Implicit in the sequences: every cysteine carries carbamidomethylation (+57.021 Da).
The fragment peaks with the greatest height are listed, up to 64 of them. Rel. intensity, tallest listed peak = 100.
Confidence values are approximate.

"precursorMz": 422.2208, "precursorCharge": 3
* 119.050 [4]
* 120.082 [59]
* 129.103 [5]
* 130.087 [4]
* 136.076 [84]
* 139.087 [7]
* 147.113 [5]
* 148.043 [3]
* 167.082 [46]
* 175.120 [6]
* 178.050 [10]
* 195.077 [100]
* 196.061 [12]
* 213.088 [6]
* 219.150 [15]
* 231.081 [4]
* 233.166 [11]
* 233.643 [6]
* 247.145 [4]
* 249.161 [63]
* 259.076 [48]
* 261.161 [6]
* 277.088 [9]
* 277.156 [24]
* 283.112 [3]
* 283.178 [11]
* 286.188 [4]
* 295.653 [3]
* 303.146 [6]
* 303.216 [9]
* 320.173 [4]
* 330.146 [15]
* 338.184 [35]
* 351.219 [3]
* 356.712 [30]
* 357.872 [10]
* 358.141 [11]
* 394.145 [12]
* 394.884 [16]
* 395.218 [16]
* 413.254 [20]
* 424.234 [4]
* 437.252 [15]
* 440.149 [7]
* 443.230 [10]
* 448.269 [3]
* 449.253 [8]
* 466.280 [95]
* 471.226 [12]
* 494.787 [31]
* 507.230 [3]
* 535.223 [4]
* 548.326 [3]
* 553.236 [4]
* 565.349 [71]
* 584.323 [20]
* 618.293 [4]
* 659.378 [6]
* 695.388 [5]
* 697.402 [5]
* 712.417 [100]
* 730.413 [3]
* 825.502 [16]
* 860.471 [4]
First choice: EM[Oxidation]YLFVYRK (0.99)
Monoisotopic mass: 1263.6322 Da
Bonds covered: 7 of 8
Protein match: Deoxyribonuclease-1-like 2 (DNASE1L2, Q92874)
Observed mass: 1263.641 Da
Marked peaks:
imm. F	120.08
y1-H2O	129.10
y1-NH3	130.09
imm. Y	136.08
y1	147.11
b2-CH4SO	213.09
int. FV-CO	219.15
int. LF-CO	233.17
y3^2+	233.64
int. FV	247.15
int. YL-CO	249.16
b2-H2O	259.08
int. LF	261.16
b2	277.09
int. YL	277.16
y4^2+	283.18
y2-NH3	286.19
y2	303.22
int. YR	320.17
y5^2+	356.71
y6^2+	413.25
b3	440.15
y3-H2O	448.27
y3-NH3	449.25
y3	466.28
y7^2+	494.79
b4-H2O	535.22
y4-NH3	548.33
b4	553.24
y4	565.35
y5-NH3	695.39
y5	712.42
y6	825.50

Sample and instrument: Sample origin: Homo sapiens. Proteins were digested with trypsin. The method of fragmentation was HCD.